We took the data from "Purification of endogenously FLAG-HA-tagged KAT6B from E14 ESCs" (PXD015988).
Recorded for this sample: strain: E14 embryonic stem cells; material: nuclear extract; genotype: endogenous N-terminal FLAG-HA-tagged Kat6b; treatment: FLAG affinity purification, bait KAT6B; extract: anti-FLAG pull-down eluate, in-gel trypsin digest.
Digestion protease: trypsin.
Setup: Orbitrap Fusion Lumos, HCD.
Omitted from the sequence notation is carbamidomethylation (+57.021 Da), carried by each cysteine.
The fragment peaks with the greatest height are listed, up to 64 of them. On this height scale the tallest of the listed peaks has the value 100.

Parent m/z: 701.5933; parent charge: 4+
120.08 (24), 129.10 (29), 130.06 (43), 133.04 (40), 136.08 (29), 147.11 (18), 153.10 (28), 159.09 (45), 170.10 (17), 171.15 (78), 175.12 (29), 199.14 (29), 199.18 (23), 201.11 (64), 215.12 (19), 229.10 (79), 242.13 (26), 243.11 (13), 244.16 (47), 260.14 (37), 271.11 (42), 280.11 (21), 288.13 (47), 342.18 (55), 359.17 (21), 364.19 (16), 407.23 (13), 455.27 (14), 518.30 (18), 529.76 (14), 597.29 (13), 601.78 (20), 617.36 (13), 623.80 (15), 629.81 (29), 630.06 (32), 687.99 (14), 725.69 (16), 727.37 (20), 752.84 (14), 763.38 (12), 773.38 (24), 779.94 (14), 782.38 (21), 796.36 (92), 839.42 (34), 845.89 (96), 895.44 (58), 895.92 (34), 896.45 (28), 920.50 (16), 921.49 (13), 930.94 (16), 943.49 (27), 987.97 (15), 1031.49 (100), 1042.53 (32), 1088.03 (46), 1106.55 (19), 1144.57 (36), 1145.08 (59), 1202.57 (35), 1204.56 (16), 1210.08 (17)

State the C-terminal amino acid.
R, that is, arginine.

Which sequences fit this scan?
WTPMLISNAVVSEEEREAEKEAER, probability 0.99

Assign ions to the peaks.
159.09 → W immonium
175.12 → y1
260.14 → a2
288.13 → b2
342.18 → internal-PML
455.27 → internal-PMLI
597.29 → y15+++
623.80 → y10++
629.81 → y22++++
630.06 → y22++++ isotope
687.99 → y18+++
725.69 → y19+++
752.84 → y12++
763.38 → y20+++
796.36 → y13++
839.42 → y22+++
845.89 → y14++
895.44 → y15++
930.94 → y16++
987.97 → y17++
1031.49 → y18++
1088.03 → y19++
1144.57 → y20++
1145.08 → y20++ isotope
1210.08 → y21++